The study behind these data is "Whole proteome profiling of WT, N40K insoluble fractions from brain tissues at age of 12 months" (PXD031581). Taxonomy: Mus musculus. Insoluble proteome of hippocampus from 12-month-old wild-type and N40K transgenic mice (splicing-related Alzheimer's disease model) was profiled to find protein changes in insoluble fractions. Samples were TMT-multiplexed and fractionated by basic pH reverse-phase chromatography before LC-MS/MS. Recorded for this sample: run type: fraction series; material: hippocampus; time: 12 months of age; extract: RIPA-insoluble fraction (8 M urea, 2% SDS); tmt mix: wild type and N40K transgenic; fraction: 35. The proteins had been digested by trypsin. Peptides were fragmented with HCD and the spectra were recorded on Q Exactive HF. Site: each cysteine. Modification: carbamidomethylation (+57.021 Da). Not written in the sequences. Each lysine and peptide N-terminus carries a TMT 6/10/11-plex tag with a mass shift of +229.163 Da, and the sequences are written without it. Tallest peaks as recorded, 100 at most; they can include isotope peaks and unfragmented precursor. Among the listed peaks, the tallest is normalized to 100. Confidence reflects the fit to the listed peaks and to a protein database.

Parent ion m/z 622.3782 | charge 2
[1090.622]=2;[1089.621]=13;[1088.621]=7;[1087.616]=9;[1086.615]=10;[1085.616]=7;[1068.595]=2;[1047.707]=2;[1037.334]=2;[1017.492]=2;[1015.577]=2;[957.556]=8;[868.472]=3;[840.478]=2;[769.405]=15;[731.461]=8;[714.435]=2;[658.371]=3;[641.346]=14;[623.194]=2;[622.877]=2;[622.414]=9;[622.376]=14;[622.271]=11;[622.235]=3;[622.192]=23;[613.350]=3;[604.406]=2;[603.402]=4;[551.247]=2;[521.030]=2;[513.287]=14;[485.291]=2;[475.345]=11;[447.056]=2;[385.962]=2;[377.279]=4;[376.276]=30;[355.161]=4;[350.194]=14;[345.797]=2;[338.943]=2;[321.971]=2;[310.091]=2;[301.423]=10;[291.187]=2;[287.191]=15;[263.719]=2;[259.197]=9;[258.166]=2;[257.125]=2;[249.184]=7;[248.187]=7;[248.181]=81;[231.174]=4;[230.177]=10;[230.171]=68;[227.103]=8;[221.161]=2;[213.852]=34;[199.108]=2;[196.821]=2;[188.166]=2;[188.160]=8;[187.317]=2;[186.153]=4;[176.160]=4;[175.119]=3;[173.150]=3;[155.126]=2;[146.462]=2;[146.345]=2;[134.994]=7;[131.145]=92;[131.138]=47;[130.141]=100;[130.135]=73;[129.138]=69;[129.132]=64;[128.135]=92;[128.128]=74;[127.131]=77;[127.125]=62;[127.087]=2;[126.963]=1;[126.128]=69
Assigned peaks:
m/z 376.276: y1
m/z 475.345: y2
m/z 603.402: y3
m/z 731.461: y4
m/z 957.556: y6
m/z 287.191: b1
m/z 513.287: b3
m/z 641.346: b4
m/z 769.405: b5
m/z 868.472: b6
m/z 714.435: y4-NH3
m/z 259.197: a1
m/z 485.291: a3
m/z 613.350: a4
m/z 840.478: a6
m/z 622.376: precursor^2
m/z 355.161: internal PEQ
m/z 230.171: tag ion
m/z 126.128: reporter
m/z 127.125: reporter
m/z 127.131: reporter
m/z 128.128: reporter
m/z 128.135: reporter
m/z 129.132: reporter
m/z 129.138: reporter
m/z 130.135: reporter
m/z 130.141: reporter
m/z 131.138: reporter
m/z 131.145: reporter
m/z 231.174: tag ion isotope
m/z 377.279: y1 isotope
m/z 604.406: y3 isotope
m/z 622.877: precursor^2 isotope
Proposed sequence: GPEQQVK [very high]
Error: +6.5 ppm | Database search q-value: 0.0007 | Protein's organism: Mus musculus | Order not fixed by the main ion series: P2-E3